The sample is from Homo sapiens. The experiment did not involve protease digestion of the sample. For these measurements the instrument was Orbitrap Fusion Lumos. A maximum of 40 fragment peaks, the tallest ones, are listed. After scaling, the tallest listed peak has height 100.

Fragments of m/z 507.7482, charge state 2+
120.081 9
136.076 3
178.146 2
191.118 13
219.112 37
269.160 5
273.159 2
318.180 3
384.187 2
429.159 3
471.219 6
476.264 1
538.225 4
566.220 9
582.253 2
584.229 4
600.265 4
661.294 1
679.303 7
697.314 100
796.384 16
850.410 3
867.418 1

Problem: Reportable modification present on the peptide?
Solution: No modifications to list.

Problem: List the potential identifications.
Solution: FAVPESDHL - secure, 99%

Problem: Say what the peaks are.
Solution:
* 269.160 = y2
* 384.187 = y3
* 471.219 = y4
* 600.265 = y5
* 697.314 = y6
* 796.384 = y7
* 867.418 = y8
* 219.112 = b2
* 318.180 = b3
* 582.253 = y5-H2O
* 679.303 = y6-H2O
* 191.118 = a2
* 429.159 = int. PESD
* 566.220 = int. PESDH
* 120.081 = imm(F)